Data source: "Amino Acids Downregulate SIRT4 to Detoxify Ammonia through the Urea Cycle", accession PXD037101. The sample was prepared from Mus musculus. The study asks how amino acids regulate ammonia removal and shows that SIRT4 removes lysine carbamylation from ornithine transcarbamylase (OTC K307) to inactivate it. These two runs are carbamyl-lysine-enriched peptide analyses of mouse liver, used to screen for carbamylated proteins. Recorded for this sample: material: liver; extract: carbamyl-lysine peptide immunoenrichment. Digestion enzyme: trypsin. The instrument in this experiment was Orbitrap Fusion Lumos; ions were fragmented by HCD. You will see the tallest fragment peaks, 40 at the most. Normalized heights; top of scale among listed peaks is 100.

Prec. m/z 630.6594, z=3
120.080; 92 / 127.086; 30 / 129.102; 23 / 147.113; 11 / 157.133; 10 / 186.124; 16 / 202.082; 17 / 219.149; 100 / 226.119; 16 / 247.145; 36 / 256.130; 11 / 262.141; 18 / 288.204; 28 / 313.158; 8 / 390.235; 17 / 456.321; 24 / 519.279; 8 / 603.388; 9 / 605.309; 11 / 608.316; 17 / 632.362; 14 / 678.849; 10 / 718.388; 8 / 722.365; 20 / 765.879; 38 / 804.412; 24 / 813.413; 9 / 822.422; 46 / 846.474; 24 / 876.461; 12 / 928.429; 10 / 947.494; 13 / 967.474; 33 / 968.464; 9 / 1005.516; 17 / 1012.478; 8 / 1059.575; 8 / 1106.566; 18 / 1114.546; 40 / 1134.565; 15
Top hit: FVLSSGK[Carbamidomethyl]FYGDLEKDK, probability 75%
What each peak is: y1+ (147.113); y2+ (262.141); y3+ (390.235); y4+ (519.279); y5+ (632.362); y7+ (804.412); y8+ (967.474); y9+ (1114.546); y11++ (678.849); y12++ (722.365); y13++ (765.879); y14++ (822.422); b2+ (247.145); y1-H2O+ (129.102); y14-H2O++ (813.413); a2+ (219.149); immonium F (120.080)